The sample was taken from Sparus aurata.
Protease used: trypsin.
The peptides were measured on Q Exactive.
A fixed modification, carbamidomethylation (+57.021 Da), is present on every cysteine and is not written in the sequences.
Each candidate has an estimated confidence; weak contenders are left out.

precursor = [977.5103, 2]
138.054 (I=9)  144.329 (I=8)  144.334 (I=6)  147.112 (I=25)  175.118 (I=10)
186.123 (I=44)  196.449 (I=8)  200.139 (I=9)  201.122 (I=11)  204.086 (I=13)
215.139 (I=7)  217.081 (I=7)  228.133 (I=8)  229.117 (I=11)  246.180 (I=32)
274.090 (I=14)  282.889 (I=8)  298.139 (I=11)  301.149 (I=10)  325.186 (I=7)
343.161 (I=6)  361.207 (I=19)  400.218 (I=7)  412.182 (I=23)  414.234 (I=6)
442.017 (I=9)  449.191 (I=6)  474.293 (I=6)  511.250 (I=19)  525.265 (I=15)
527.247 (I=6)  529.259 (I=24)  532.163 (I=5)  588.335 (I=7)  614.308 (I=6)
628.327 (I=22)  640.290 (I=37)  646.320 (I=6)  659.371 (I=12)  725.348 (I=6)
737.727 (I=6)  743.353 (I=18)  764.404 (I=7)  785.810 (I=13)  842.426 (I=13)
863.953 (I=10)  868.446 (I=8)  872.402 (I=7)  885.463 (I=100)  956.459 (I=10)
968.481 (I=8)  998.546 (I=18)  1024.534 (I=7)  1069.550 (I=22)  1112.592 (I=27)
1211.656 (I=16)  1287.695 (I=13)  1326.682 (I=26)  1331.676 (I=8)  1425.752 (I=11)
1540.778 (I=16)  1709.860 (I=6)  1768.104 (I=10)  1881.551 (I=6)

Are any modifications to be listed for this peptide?
None.

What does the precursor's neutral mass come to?
Result 1953.006 Da; calc: (m/z − 1.00728) × 2.

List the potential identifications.
VEGKDVDVNLPEANIDVK, very strong

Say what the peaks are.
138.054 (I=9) [none]  144.329 (I=8) [none]  144.334 (I=6) [none]  147.112 (I=25) [y1+]  175.118 (I=10) [none]
186.123 (I=44) [internal GK]  196.449 (I=8) [none]  200.139 (I=9) [internal NL-CO]  201.122 (I=11) [a2+]  204.086 (I=13) [none]
215.139 (I=7) [none]  217.081 (I=7) [none]  228.133 (I=8) [internal NL]  229.117 (I=11) [b2+]  246.180 (I=32) [y2+]
274.090 (I=14) [none]  282.889 (I=8) [none]  298.139 (I=11) [internal PEA]  301.149 (I=10) [internal GKD]  325.186 (I=7) [internal NLP]
343.161 (I=6) [internal NID]  361.207 (I=19) [y3+]  400.218 (I=7) [internal GKDV]  412.182 (I=23) [internal PEAN]  414.234 (I=6) [b4+]
442.017 (I=9) [none]  449.191 (I=6) [none]  474.293 (I=6) [y4+]  511.250 (I=19) [b5-H2O+]  525.265 (I=15) [internal PEANI]
527.247 (I=6) [none]  529.259 (I=24) [b5+]  532.163 (I=5) [none]  588.335 (I=7) [y5+]  614.308 (I=6) [none]
628.327 (I=22) [b6+]  640.290 (I=37) [internal PEANID]  646.320 (I=6) [none]  659.371 (I=12) [y6+]  725.348 (I=6) [b7-H2O+]
737.727 (I=6) [none]  743.353 (I=18) [b7+]  764.404 (I=7) [none]  785.810 (I=13) [none]  842.426 (I=13) [b8+]
863.953 (I=10) [none]  868.446 (I=8) [none]  872.402 (I=7) [none]  885.463 (I=100) [y8+]  956.459 (I=10) [b9+]
968.481 (I=8) [none]  998.546 (I=18) [y9+]  1024.534 (I=7) [none]  1069.550 (I=22) [b10+]  1112.592 (I=27) [y10+]
1211.656 (I=16) [y11+]  1287.695 (I=13) [none]  1326.682 (I=26) [y12+]  1331.676 (I=8) [none]  1425.752 (I=11) [y13+]
1540.778 (I=16) [y14+]  1709.860 (I=6) [none]  1768.104 (I=10) [none]  1881.551 (I=6) [none]

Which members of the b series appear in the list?
b2, b4, b5, b6, b7, b8, b9 and b10.